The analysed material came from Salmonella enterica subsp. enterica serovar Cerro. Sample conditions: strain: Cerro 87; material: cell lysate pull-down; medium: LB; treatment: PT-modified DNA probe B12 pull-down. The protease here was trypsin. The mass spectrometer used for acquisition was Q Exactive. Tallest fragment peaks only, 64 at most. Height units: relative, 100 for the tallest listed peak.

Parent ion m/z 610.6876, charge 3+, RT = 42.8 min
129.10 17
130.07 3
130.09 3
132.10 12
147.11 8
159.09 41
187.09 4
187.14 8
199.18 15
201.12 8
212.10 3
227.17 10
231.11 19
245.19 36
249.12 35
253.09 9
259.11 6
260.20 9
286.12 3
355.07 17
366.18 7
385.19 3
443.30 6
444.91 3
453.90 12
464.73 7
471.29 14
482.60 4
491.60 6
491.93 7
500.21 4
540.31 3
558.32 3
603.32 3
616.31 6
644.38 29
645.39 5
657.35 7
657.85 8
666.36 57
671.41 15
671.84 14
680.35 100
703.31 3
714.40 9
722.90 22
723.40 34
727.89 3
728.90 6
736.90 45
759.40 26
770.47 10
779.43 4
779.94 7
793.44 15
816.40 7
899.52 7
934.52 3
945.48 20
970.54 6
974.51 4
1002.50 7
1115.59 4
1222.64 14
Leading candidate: KGTAISLVEAHDHLLLL, very high, 99%
Modified residues: none | Precursor error: -0.1 ppm | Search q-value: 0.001 | Residues the ladder does not order: K1-I5, A10-D12
Ions assigned:
132.10 y1+
227.17 y2-H2O+
245.19 y2+
366.18 int DHL
443.30 a5+
471.29 b5+
540.31 b6-H2O+
558.32 b6+
671.41 b7+
671.84 b13-NH3++
680.35 b13++
727.89 b14-H2O++
736.90 b14++
770.47 b8+
793.44 b15++
899.52 b9+
1222.64 b12+